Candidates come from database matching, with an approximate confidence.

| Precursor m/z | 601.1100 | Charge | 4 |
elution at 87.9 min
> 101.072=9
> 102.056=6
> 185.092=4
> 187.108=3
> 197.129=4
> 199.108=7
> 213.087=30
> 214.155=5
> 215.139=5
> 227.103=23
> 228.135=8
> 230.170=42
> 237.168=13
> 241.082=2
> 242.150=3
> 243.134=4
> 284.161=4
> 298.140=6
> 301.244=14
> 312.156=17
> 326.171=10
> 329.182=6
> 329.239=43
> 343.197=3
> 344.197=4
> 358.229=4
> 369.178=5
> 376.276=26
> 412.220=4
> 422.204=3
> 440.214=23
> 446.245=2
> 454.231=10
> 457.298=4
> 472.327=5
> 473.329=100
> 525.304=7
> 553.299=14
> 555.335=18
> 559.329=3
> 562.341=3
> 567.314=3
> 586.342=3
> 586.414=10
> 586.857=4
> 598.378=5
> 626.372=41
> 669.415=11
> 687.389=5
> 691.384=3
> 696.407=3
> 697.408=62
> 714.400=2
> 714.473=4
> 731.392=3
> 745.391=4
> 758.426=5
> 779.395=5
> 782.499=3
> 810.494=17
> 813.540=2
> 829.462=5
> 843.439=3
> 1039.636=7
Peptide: (+229.16)-VPEAAIPDVQLPEVQLPK(+229.16), high
Modifications: a TMT 6/10/11-plex tag on the N-terminus and a TMT 6/10/11-plex tag on K18 | Chemical formula: C105[13C]8H187N23[15N]2O31 | Theoretical neutral mass: 2400.4034 Da | Mass error: +3.1 ppm | Explained intensity: 84% | Organism: Mus musculus | Stretches of unproven order: P2-E3, P7-L11, P12-E13
Fragment ions:
> 101.072=9 "Imm-Q"
> 102.056=6 "Imm-E"
> 185.092=4 "internal PD-CO"
> 187.108=3 "?"
> 197.129=4 "?"
> 199.108=7 "internal PE-CO"
> 213.087=30 "internal PD"
> 214.155=5 "internal QL-CO"
> 215.139=5 "?"
> 227.103=23 "internal PE"
> 228.135=8 "internal VQ"
> 230.170=42 "whole tag"
> 237.168=13 "y2(2+)"
> 241.082=2 "?"
> 242.150=3 "internal QL"
> 243.134=4 "?"
> 284.161=4 "?"
> 298.140=6 "internal PEA"
> 301.244=14 "a1"
> 312.156=17 "internal PDV"
> 326.171=10 "internal IPD"
> 329.182=6 "?"
> 329.239=43 "b1"
> 343.197=3 "?"
> 344.197=4 "?"
> 358.229=4 "?"
> 369.178=5 "internal PEAA"
> 376.276=26 "y1"
> 412.220=4 "?"
> 422.204=3 "?"
> 440.214=23 "internal PDVQ"
> 446.245=2 "?"
> 454.231=10 "internal PEVQ"
> 457.298=4 "?"
> 472.327=5 "?"
> 473.329=100 "y2"
> 525.304=7 "?"
> 553.299=14 "internal PDVQL"
> 555.335=18 "b3"
> 559.329=3 "?"
> 562.341=3 "?"
> 567.314=3 "internal PEVQL"
> 586.342=3 "?"
> 586.414=10 "y3"
> 586.857=4 "?"
> 598.378=5 "a4"
> 626.372=41 "b4"
> 669.415=11 "a5"
> 687.389=5 "?"
> 691.384=3 "?"
> 696.407=3 "?"
> 697.408=62 "b5"
> 714.400=2 "?"
> 714.473=4 "y4"
> 731.392=3 "?"
> 745.391=4 "?"
> 758.426=5 "?"
> 779.395=5 "?"
> 782.499=3 "a6"
> 810.494=17 "b6"
> 813.540=2 "y5"
> 829.462=5 "?"
> 843.439=3 "?"
> 1039.636=7 "y7"

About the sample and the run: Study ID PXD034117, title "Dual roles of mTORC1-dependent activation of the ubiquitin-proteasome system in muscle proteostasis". Taxonomy: Mus musculus. The sample: material: skeletal muscle. Protease used: trypsin. Note that the instrument was Q Exactive HF.